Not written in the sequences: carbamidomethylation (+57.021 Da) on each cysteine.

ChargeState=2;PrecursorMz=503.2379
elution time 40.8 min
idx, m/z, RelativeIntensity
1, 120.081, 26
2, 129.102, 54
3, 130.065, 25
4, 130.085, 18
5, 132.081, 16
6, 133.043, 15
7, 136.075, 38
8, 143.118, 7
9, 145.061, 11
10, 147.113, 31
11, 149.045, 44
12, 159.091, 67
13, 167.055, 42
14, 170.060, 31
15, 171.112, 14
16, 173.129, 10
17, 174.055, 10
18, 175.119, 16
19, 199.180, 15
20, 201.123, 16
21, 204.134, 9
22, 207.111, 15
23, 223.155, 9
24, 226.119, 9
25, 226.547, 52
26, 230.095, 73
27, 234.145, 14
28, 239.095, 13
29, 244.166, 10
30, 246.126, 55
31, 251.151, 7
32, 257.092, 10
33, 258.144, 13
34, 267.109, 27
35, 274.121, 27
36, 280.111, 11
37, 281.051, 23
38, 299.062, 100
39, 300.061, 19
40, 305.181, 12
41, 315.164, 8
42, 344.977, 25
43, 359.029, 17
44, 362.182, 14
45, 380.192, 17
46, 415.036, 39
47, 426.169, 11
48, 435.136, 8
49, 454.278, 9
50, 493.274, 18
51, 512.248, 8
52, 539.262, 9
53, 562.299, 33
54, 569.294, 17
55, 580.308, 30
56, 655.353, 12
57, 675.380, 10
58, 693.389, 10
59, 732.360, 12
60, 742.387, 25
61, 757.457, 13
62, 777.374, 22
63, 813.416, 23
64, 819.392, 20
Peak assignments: 147.11 = y1 | 234.15 = y2 | 305.18 = y3 | 569.29 = y5 | 732.36 = y6 | 819.39 = y7 | 274.12 = b2 | 129.10 = y1-H2O | 130.09 = y1-NH3 | 246.13 = a2 | 136.08 = Imm-Y | 159.09 = Imm-W
Proposed sequence: WSYTYASK (prob. 90%)
Modified residues: none
Monoisotopic mass: 1004.4603 Da
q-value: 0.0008
Source protein: Polyamine aminopropyltransferase (speE, A0ABX5QSI4)
Residues: 239-246
Protein's organism: Fervidobacterium changbaicum
Observed mass: 1004.461 Da
Stretches of unproven order: T4-Y5

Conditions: Taxonomy: Fervidobacterium changbaicum. Sample conditions: strain: CBS-1; genome: CP026721. Proteins were subjected to digestion with trypsin. Instrument = Orbitrap Exploris 480.